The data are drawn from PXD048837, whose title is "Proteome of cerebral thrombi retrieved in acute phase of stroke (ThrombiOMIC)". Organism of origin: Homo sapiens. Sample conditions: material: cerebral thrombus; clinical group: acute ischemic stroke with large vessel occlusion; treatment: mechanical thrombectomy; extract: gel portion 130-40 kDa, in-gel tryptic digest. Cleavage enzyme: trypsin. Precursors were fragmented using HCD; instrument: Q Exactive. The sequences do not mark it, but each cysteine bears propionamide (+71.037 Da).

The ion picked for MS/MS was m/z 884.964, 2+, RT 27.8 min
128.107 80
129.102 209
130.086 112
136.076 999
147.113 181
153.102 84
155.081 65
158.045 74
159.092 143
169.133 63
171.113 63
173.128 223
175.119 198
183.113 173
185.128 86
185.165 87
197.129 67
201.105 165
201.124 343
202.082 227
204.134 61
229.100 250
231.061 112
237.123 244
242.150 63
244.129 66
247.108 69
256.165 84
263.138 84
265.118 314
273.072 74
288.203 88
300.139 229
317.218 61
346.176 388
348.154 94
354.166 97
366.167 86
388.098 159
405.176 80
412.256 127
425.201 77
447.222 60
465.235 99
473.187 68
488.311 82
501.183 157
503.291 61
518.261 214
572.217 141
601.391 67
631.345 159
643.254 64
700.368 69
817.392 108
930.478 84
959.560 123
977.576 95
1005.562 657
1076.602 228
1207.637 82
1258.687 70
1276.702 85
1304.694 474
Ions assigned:
147.113  y1
488.311  y4
601.391  y5
1005.562  y9
503.291  y9++
1076.602  y10
1207.637  y11
1304.694  y12
201.124  b2
465.235  b4
129.102  y1-H2O
130.086  y1-NH3
183.113  b2-H2O
346.176  b3-H2O
447.222  b4-H2O
173.128  a2
155.081  int(PG)
201.105  int(PM-CO)
229.100  int(PM)
237.123  int(TY-CO)
247.108  int(TY-H2O)
265.118  int(TY)
300.139  int(PMA)
348.154  int(TYT-H2O)
366.167  int(TYT)
405.176  int(PGSY)
518.261  int(PGSYL)
631.345  int(PGSYLI)
136.076  imm. Y
Likeliest peptide: VTYTPMAPGSYLIS[Formyl]IK
Est. probability: 0.85
Chemical formula: C82H129N17O24S
Matched intensity: 65%
Protein's organism: Homo sapiens
Precursor neutral mass: 1767.913 Da